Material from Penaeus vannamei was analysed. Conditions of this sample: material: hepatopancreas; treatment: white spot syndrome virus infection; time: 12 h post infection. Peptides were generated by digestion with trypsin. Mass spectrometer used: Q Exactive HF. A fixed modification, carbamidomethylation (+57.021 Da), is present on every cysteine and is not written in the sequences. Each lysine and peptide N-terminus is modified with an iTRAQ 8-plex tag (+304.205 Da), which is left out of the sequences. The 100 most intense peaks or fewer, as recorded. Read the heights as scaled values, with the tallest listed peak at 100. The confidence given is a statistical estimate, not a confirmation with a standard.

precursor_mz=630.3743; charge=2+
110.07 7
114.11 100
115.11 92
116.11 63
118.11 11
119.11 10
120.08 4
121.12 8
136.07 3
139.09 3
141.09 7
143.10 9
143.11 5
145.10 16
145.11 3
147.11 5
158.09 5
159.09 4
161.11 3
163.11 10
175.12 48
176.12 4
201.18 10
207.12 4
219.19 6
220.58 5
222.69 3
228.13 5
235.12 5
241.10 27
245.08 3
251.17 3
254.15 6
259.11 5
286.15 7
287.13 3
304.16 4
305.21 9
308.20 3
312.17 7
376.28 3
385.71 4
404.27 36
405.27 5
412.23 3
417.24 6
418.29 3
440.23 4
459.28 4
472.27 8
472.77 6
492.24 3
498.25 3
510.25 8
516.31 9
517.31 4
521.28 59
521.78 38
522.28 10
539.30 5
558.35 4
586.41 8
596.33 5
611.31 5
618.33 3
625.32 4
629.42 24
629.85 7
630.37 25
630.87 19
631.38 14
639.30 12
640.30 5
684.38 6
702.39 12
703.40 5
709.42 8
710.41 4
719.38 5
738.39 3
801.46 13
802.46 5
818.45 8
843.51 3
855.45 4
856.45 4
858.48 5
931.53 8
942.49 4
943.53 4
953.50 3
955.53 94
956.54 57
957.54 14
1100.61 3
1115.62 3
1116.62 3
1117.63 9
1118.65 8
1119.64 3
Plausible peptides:
- PGVWVLER, confident, 99%
Mods: only the fixed ones; Chemical formula: C52[13C]7H94N15[15N]O14; Monoisotopic mass: 1258.7341 Da; Precursor mass error: -0.0 ppm; Explained intensity: 36%; Stretches of unproven order: none
Fragment assignments: tag reporter = 114.11, tag reporter = 115.11, tag reporter = 116.11, tag reporter = 118.11, tag reporter = 119.11, tag reporter = 121.12, y1-NH3+ = 158.09, W immonium = 159.09, y1+ = 175.12, y1+ 13C = 176.12, y2-H2O+ = 286.15, y2-NH3+ = 287.13, y2+ = 304.16, y3+ = 417.24, b2+ = 459.28, y4+ = 516.31, b3+ = 558.35, y5-H2O+ = 684.38, y5+ = 702.39, y5+ 13C = 703.40, y6+ = 801.46, b5+ = 843.51, y7+ = 858.48